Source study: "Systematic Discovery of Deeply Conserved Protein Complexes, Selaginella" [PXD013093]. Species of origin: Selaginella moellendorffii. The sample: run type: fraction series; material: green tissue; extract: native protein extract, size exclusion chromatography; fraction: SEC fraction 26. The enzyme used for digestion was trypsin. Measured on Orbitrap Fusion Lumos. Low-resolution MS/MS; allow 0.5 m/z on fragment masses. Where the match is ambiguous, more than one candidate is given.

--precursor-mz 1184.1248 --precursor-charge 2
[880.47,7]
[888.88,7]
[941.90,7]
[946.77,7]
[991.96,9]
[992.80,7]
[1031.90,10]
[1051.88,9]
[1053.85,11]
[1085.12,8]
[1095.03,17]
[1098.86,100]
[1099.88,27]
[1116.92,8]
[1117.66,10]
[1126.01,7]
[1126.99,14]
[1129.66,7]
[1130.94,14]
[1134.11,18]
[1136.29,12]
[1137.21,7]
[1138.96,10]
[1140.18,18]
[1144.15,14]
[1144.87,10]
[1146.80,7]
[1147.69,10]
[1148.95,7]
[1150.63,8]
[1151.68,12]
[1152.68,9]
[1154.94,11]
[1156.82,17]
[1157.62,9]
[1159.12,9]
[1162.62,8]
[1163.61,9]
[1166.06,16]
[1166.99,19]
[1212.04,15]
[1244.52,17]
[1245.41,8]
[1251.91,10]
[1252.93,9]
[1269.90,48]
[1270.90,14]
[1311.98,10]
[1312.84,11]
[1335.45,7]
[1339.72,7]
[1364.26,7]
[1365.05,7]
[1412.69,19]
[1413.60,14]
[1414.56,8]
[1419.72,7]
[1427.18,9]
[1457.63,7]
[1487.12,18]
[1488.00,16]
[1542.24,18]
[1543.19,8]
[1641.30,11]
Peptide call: GNVDEVIVDSQIPLSGVNSVIGR (confidence 0.90)
Formula: C101H171N29O36; Precursor mass error: -3.8 ppm; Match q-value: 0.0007; Observed mass: 2366.235 Da
Fragment annotation:
888.88	y9
1098.86	y11
1212.04	y12
991.96	y19 2+
1156.82	b11
1269.90	b12
1146.80	y22-H2O 2+
1251.91	b12-H2O
1099.88	y11 M+1
1157.62	b11 M+1
1252.93	b12-H2O M+1
1270.90	b12 M+1